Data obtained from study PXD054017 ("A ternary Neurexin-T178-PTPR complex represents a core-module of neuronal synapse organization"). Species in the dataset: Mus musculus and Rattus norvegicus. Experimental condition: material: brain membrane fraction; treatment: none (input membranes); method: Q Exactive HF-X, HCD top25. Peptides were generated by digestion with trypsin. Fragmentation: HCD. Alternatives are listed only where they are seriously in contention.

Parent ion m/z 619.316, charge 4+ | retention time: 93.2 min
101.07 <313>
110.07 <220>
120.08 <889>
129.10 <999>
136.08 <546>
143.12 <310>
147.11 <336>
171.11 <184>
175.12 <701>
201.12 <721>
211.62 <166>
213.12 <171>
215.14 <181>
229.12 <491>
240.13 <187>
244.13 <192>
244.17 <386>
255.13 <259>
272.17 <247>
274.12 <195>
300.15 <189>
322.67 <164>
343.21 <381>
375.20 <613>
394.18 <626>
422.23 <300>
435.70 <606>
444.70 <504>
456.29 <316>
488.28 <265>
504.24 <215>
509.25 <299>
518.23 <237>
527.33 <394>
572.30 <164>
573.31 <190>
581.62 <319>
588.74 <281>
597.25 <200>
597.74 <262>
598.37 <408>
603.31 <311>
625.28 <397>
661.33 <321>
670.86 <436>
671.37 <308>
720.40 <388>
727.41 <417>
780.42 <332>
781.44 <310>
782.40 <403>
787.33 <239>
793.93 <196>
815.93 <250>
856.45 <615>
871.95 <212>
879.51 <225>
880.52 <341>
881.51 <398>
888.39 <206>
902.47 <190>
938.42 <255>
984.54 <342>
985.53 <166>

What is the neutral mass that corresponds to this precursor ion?
Multiplying (m/z − 1.00728) by 4 gives a neutral mass of 2473.235 Da.

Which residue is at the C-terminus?
Arginine [R].

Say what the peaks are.
175.12  y1
272.17  y2
343.21  y3
456.29  y4
527.33  y5
598.37  y6
727.41  y7
856.45  y8
984.54  y9
670.86  y12²⁺
720.40  y13²⁺
793.93  y14²⁺
422.23  b3
211.62  b3²⁺
509.25  b4
255.13  b4²⁺
787.33  b6
394.18  b6²⁺
888.39  b7
444.70  b7²⁺
518.23  b8²⁺
625.28  b10²⁺
435.70  b7-H2O²⁺
201.12  int(DL-CO)
229.12  int(DL)
101.07  imm. Q
110.07  imm. H
120.08  imm. F
136.08  imm. Y
671.37  y12²⁺ M+1
985.53  y9 M+1

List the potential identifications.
{"RQHSYDTFVDLQKEEAALAPR": "99%"}